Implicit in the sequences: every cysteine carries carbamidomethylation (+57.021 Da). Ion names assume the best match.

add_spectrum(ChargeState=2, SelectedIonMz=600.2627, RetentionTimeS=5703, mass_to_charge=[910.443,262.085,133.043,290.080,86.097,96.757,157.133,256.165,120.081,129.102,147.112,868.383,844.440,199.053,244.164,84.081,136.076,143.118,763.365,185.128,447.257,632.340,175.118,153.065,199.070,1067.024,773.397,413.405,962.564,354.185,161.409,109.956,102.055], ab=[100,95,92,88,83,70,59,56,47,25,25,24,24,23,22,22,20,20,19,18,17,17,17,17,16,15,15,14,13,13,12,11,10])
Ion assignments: y1 +K 147.112, y5 447.257, y7 +NA 632.340, y8 +M 763.365, y9 +F 910.443, b2 +CE 290.080, y1-H2O 129.102, a1 133.043, a2 262.085, imm(K-NH3) 84.081, imm(E) 102.055, imm(F) 120.081
Sequence: CEFMNAGGSVK [0.99]
Mods: only the fixed ones
Calculated mass: 1198.5111 Da
Precursor mass error: -0.2 ppm
Matched intensity: 50%
Bonds covered: 5 of 10
From protein: Cystathionine beta-synthase (TRIADDRAFT_30632, B3S7J1)
Neutral mass: 1198.511 Da
Residues whose order the peaks leave open: C1-E2, N5-A6, G7-V10

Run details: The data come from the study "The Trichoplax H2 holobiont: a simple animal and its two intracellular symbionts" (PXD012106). Origin (species): Trichoplax sp. H2. Sample details: material: whole animals. Digestion enzyme: trypsin. Measured on Q Exactive (HCD).